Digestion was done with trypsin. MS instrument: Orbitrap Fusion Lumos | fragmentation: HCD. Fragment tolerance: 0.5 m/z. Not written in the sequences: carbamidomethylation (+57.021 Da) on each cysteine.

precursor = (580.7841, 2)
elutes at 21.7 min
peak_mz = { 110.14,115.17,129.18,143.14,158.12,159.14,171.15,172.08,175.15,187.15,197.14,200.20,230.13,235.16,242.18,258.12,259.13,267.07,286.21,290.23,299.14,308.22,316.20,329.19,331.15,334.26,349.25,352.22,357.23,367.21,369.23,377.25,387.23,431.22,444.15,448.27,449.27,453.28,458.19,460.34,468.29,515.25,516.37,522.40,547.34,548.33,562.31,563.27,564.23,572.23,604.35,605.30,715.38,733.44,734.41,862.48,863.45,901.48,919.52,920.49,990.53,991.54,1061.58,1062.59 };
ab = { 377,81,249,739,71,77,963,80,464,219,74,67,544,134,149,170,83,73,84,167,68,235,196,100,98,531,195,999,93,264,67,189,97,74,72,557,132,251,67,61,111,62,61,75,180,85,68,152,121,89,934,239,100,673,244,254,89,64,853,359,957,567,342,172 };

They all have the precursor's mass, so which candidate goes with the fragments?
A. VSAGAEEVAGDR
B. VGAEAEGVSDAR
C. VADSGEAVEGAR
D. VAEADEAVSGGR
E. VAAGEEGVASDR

Option E, VAAGEEGVASDR. A count of matched b and y ions gives 6 for A, 8 for B, 5 for C, 5 for D and 17 for E.

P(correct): 99%
Labelled peaks: 143.14 a2+, 158.12 y1-NH3+, 171.15 b2+, 175.15 y1+, 242.18 b3+, 290.23 y2+, 299.14 b4+, 367.21 y7++, 377.25 y3+, 431.22 y4-NH3+, 448.27 y4+, 449.27 y4+ M+1, 460.34 y9++, 522.40 y11-H2O++, 547.34 y5+, 548.33 y5+ M+1, 604.35 y6+, 605.30 y6+ M+1, 715.38 y7-H2O+, 733.44 y7+, 734.41 y7+ M+1, 862.48 y8+, 863.45 y8+ M+1, 901.48 y9-H2O+, 919.52 y9+, 920.49 y9+ M+1, 990.53 y10+, 991.54 y10+ M+1, 1061.58 y11+, 1062.59 y11+ M+1